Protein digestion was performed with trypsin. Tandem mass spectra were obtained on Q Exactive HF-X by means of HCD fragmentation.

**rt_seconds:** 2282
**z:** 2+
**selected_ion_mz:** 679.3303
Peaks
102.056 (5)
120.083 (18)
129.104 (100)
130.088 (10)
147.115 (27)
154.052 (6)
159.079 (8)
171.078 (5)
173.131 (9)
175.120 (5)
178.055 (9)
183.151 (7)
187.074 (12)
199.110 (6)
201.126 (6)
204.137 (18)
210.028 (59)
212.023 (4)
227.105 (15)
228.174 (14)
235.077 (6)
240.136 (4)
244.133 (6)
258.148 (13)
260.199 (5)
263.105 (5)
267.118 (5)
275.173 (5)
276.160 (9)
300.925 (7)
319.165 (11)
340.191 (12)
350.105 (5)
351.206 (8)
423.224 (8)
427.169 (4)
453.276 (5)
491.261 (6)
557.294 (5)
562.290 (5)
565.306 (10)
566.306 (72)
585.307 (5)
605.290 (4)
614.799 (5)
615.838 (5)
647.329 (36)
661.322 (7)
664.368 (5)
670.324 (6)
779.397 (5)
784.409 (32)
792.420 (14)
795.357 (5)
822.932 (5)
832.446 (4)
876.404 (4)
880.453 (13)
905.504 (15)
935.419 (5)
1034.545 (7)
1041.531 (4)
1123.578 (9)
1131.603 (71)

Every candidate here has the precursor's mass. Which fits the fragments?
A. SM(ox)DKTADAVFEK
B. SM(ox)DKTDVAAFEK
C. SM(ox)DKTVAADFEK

The answer is B. Matched b and y ion counts: 10 for A, 12 for B and 10 for C.

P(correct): 99%
Matched peaks: 102.06 = E immonium, 120.08 = F immonium, 129.10 = y1-H2O, 130.09 = y1-NH3, 147.12 = y1, 171.08 = b2-CH4SO, 235.08 = b2, 258.15 = y2-H2O, 276.16 = y2, 350.11 = b3, 423.22 = y3, 562.29 = y10 2+, 565.31 = y5, 647.33 = precursor-CH4SO 2+, 664.37 = y6, 670.32 = precursor-H2O 2+, 779.40 = y7, 880.45 = y8, 935.42 = b9, 1123.58 = y10